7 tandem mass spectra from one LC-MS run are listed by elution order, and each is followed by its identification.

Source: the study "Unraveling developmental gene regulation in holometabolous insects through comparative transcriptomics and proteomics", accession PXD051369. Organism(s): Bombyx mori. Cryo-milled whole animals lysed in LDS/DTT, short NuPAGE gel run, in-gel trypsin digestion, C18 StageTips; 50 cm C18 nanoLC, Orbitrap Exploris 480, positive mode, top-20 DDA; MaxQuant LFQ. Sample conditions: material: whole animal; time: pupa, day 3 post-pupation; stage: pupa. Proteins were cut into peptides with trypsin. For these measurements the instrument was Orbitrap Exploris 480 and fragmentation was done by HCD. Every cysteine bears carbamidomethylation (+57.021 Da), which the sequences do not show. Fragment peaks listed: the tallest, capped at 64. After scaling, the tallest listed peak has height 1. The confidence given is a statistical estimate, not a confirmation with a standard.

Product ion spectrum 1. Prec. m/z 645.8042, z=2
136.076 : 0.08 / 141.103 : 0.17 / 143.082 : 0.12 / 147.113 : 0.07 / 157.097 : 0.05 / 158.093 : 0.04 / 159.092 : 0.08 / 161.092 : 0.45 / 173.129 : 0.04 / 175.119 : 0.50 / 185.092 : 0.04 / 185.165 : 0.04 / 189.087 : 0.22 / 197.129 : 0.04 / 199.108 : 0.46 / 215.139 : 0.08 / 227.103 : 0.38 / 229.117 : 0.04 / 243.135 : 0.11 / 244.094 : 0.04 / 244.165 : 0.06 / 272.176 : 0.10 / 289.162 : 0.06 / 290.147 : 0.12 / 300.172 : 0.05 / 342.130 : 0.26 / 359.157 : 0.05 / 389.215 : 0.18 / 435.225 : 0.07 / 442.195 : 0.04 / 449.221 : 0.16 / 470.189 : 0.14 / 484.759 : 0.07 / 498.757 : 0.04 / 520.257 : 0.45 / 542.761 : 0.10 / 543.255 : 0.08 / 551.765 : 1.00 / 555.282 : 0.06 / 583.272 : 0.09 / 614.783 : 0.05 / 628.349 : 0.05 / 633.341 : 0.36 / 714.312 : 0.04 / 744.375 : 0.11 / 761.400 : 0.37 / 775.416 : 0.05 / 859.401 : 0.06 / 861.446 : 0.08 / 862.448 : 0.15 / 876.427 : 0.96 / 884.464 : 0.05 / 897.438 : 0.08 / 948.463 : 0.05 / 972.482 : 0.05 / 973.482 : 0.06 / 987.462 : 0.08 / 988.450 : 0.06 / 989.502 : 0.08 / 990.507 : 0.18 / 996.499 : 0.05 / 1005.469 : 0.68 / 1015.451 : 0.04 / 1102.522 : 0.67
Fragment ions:
| m/z | ion |
|---|---|
| 175.119 | y1 |
| 290.147 | y2 |
| 389.215 | y3 |
| 520.257 | y4 |
| 633.341 | y5 |
| 761.400 | y6 |
| 876.427 | y7 |
| 1005.469 | y8 |
| 1102.522 | y9 |
| 551.765 | y9^2 |
| 189.087 | b2 |
| 158.093 | y1-NH3 |
| 744.375 | y6-NH3 |
| 859.401 | y7-NH3 |
| 987.462 | y8-H2O |
| 988.450 | y8-NH3 |
| 542.761 | y9-H2O^2 |
| 543.255 | y9-NH3^2 |
| 161.092 | a2 |
| 157.097 | int SP-CO |
| 185.092 | int SP |
| 199.108 | int PE-CO |
| 227.103 | int PE |
| 244.094 | int DQ |
| 342.130 | int PED |
| 470.189 | int PEDQ |
| 583.272 | int PEDQL |
| 714.312 | int PEDQLM |
Leading candidate: TSPEDQLMVDR (prob. 0.99)
Molecular formula: C52H87N15O21S | Cleavages seen: 9 of 10 | Order taken from the database: T1-S2

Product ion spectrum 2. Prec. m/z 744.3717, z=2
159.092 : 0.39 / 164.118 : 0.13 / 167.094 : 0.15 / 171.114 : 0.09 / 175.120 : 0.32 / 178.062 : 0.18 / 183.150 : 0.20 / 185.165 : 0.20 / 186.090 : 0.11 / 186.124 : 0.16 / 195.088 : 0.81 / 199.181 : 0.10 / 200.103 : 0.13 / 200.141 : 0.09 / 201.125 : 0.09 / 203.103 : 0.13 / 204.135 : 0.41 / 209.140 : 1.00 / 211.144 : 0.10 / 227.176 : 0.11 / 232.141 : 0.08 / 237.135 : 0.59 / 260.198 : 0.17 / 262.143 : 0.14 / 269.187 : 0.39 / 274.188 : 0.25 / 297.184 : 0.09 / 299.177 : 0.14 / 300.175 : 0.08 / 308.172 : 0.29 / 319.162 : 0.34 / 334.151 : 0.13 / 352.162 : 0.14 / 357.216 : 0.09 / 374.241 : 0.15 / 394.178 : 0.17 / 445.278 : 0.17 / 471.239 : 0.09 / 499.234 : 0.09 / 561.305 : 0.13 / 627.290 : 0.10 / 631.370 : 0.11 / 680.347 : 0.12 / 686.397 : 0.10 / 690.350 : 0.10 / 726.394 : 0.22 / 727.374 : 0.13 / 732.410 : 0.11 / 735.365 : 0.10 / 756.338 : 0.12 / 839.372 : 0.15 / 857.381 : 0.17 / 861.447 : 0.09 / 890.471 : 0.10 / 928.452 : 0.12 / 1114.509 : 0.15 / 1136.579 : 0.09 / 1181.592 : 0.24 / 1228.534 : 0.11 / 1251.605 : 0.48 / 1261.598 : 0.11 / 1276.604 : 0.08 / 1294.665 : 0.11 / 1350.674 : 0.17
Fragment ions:
| m/z | ion |
|---|---|
| 260.198 | y2 |
| 374.241 | y3 |
| 445.278 | y4 |
| 732.410 | y6 |
| 861.447 | y7 |
| 1136.579 | y9 |
| 1251.605 | y10 |
| 1350.674 | y11 |
| 237.135 | b2 |
| 352.162 | b3 |
| 499.234 | b4 |
| 627.290 | b5 |
| 756.338 | b6 |
| 857.381 | b7 |
| 1114.509 | b9 |
| 1228.534 | b10 |
| 357.216 | y3-NH3 |
| 334.151 | b3-H2O |
| 839.372 | b7-H2O |
| 209.140 | a2 |
| 471.239 | a4 |
| 735.365 | parent-H2O^2 |
| 159.092 | imm W |
Leading candidate: HVDFQETWANLK (prob. 0.99)
Molecular formula: C68H98N18O20 | Cleavages seen: 10 of 11 | Order taken from the database: L11-K12

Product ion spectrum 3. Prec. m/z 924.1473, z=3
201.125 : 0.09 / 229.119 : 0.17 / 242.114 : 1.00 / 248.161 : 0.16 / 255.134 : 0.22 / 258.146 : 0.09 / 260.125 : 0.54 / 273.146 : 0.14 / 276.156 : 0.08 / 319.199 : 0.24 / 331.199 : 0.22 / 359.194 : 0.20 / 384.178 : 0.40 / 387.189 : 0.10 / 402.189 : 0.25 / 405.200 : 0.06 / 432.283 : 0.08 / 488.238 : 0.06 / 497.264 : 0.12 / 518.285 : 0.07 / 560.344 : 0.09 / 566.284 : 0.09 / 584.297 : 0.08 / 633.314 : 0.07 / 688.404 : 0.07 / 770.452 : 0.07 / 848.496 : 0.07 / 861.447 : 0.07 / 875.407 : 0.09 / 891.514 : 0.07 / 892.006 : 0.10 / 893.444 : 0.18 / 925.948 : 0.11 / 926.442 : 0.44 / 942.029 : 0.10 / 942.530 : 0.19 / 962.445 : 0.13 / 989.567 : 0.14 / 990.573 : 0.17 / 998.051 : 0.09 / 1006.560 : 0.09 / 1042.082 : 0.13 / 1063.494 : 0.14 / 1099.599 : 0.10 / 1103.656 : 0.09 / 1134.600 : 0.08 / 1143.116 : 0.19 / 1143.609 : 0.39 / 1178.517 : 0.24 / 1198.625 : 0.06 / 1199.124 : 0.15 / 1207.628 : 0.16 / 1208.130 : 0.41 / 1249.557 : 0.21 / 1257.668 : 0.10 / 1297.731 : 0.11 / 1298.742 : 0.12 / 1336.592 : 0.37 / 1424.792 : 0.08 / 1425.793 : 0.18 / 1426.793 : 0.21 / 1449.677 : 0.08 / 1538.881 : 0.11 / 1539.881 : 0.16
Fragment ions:
| m/z | ion |
|---|---|
| 248.161 | y2 |
| 319.199 | y3 |
| 432.283 | y4 |
| 560.344 | y6 |
| 688.404 | y7 |
| 989.567 | y10 |
| 1424.792 | y15 |
| 260.125 | b3 |
| 359.194 | b4 |
| 488.238 | b5 |
| 242.114 | b3-H2O |
| 925.948 | b20-H2O^2 |
| 926.442 | b20-NH3^2 |
| 331.199 | a4 |
| 258.146 | int SAV |
| 387.189 | int SAVE |
| 990.573 | y10 isotope |
Leading candidate: TSAVESDAQTSGVLGAGHISTIQGAIATK (prob. 0.90)
Molecular formula: C116H196N34O44 | Cleavages seen: 10 of 28 | Order taken from the database: T1-A3, S6-L14, G15-I19, S20-I22, G24-A25, T28-K29

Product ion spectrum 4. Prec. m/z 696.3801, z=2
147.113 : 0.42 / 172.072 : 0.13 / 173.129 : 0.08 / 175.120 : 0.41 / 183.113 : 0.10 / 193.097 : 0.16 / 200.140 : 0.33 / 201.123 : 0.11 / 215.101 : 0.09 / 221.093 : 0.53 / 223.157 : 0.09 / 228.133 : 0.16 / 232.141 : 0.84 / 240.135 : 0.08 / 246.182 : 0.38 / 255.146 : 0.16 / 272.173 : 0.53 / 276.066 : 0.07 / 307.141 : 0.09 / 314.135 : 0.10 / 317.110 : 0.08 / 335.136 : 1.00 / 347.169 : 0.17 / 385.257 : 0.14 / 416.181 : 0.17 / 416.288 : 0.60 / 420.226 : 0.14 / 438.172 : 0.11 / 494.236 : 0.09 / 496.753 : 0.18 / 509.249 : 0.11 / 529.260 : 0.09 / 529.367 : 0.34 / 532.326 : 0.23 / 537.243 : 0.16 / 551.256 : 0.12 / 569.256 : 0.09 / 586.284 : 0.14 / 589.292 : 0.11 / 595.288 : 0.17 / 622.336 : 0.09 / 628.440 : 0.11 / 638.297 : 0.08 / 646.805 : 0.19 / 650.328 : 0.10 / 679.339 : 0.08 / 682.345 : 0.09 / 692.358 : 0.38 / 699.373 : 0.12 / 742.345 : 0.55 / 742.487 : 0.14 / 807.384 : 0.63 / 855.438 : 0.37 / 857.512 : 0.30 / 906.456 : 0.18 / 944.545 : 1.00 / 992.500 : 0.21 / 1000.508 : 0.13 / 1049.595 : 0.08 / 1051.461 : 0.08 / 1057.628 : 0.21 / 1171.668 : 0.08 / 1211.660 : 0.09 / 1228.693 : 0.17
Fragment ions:
| m/z | ion |
|---|---|
| 147.113 | y1 |
| 246.182 | y2 |
| 416.288 | y4 |
| 529.367 | y5 |
| 628.440 | y6 |
| 742.487 | y7 |
| 857.512 | y8 |
| 944.545 | y9 |
| 1057.628 | y10 |
| 1171.668 | y11 |
| 1228.693 | y12 |
| 221.093 | b2 |
| 335.136 | b3 |
| 1211.660 | y12-NH3 |
| 193.097 | a2 |
| 307.141 | a3 |
| 317.110 | int SDN |
| 416.181 | int SDNV |
Leading candidate: YGNLSDNVIGIVK (prob. 0.99)
Molecular formula: C62H102N16O20 | Cleavages seen: 11 of 12 | Order taken from the database: G10-I11

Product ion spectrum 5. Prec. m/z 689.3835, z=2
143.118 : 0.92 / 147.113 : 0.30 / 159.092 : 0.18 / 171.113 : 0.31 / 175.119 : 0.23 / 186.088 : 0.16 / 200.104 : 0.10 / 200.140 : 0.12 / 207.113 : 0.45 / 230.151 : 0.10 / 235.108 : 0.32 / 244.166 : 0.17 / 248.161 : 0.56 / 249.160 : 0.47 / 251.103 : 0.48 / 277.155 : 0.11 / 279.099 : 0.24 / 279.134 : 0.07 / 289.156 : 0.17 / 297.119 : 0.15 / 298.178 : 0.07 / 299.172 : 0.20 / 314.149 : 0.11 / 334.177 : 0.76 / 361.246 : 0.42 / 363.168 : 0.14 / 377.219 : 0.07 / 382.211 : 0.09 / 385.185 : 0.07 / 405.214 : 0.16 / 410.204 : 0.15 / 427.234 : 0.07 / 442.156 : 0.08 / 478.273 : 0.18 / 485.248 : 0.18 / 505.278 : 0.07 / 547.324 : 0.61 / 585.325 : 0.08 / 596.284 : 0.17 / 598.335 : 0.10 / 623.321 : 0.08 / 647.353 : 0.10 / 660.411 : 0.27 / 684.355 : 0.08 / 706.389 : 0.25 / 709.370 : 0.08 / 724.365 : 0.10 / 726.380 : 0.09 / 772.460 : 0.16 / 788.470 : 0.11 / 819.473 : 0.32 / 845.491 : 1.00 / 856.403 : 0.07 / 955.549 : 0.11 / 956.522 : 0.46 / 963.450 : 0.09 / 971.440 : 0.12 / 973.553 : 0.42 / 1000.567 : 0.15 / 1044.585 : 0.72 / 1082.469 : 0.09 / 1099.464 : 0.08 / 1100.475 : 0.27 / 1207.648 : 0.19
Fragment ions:
| m/z | ion |
|---|---|
| 147.113 | y1 |
| 248.161 | y2 |
| 361.246 | y3 |
| 547.324 | y4 |
| 660.411 | y5 |
| 788.470 | y6 |
| 845.491 | y7 |
| 973.553 | y8 |
| 1044.585 | y9 |
| 1207.648 | y10 |
| 171.113 | b2 |
| 334.177 | b3 |
| 405.214 | b4 |
| 230.151 | y2-H2O |
| 955.549 | y8-H2O |
| 956.522 | y8-NH3 |
| 478.273 | y8-H2O^2 |
| 143.118 | a2 |
| 377.219 | a4 |
| 186.088 | int QG |
| 200.104 | int AQ |
| 207.113 | int YA-CO |
| 235.108 | int YA |
| 249.160 | int LY-CO |
| 277.155 | int LY |
| 299.172 | int GQL |
| 314.149 | int QGQ |
| 363.168 | int YAQ |
| 385.185 | int AQGQ |
| 427.234 | int QGQL |
| 159.092 | imm W |
Leading candidate: GLYAQGQLWLTK (prob. 0.99)
Molecular formula: C65H100N16O17 | Cleavages seen: 10 of 11 | Order taken from the database: G1-L2

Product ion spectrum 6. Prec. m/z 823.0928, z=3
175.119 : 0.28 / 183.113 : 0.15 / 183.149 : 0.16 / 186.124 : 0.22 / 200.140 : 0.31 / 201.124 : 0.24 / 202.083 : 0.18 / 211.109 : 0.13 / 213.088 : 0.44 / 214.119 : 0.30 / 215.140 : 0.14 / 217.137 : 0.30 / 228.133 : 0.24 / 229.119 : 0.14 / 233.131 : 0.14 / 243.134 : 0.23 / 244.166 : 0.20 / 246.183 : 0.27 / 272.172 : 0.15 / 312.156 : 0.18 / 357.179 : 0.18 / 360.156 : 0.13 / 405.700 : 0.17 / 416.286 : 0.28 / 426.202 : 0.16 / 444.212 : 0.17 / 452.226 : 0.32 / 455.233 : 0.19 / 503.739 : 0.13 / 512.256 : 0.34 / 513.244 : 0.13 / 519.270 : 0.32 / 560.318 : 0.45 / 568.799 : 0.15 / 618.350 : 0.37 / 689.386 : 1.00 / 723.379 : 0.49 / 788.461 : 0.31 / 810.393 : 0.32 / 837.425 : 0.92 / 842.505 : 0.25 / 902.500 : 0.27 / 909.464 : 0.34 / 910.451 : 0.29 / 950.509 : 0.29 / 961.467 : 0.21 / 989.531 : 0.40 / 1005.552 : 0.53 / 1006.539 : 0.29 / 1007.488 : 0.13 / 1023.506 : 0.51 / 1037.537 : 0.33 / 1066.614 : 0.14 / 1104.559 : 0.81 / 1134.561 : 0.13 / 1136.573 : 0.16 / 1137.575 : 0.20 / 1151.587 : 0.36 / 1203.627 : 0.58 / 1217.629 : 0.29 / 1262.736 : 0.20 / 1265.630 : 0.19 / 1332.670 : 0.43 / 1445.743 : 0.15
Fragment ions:
| m/z | ion |
|---|---|
| 175.119 | y1 |
| 560.318 | y5 |
| 723.379 | y6 |
| 837.425 | y7 |
| 950.509 | y8 |
| 1037.537 | y9 |
| 1151.587 | y10 |
| 519.270 | b5 |
| 1005.552 | b9 |
| 1217.629 | b11 |
| 186.124 | y3-H2O^2 |
| 1134.561 | y10-NH3 |
| 312.156 | int PDV |
| 426.202 | int PDVN |
Leading candidate: GNPIHPILYPDVNSLNYGNLTR (prob. 0.90)
Molecular formula: C111H171N31O33 | Cleavages seen: 10 of 21 | Order taken from the database: G1-H5, P6-Y9, P10-D11, G18-T21
Probably co-isolated: LNHSPFNVNIEVDSNVASDAVVK [z=3] - b2 228.133, y2 246.183, y4 416.286, b4 452.226, y6 618.350, y7 689.386, b7 810.393, y9 902.500, b8 909.464, y10 989.531, b9 1023.506, y11 1104.559, y12 1203.627, b11 1265.630, y13 1332.670, y14 1445.743

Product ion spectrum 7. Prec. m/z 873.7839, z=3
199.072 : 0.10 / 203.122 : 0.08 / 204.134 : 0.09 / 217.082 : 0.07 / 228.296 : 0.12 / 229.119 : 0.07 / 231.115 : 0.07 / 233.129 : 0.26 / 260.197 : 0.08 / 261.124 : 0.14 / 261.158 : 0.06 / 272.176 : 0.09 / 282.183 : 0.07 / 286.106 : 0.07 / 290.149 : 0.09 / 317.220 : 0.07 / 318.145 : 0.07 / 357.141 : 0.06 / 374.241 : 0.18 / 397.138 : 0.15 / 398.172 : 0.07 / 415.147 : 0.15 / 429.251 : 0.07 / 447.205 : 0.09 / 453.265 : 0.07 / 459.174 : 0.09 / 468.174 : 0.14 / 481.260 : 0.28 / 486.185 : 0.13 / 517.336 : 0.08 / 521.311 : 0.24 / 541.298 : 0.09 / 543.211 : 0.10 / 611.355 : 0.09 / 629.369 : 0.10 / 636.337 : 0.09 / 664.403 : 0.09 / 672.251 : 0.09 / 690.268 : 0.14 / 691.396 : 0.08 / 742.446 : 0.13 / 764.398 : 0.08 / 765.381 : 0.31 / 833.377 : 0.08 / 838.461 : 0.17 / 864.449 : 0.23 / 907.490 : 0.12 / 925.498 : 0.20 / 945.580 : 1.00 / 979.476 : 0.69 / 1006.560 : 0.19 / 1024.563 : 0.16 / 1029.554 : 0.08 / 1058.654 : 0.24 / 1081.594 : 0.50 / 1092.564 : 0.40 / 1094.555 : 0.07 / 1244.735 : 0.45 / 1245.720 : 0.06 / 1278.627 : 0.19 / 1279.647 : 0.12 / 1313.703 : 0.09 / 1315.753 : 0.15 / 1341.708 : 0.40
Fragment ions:
| m/z | ion |
|---|---|
| 260.197 | y2 |
| 374.241 | y3 |
| 521.311 | y4 |
| 261.158 | y4^2 |
| 636.337 | y5 |
| 765.381 | y6 |
| 864.449 | y7 |
| 979.476 | y8 |
| 1092.564 | y9 |
| 1278.627 | y10 |
| 231.115 | b2 |
| 481.260 | b4 |
| 691.396 | b6 |
| 838.461 | b7 |
| 925.498 | b8 |
| 1024.563 | b9 |
| 1081.594 | b10 |
| 541.298 | b10^2 |
| 1341.708 | b12 |
| 764.398 | b13^2 |
| 907.490 | b8-H2O |
| 1006.560 | b9-H2O |
| 203.122 | a2 |
| 453.265 | a4 |
| 1313.703 | a12 |
| 229.119 | int LD |
| 233.129 | int PY-CO |
| 261.124 | int PY |
| 318.145 | int GPY |
| 447.205 | int PYW |
| 459.174 | int DVED |
Leading candidate: MVIHPLFSVGPYWLDVEDFNLK (prob. 0.99)
Molecular formula: C126H183N27O32S | Cleavages seen: 16 of 21 | Order taken from the database: M1-V2, I3-H4, P5-L6, P11-Y12, L21-K22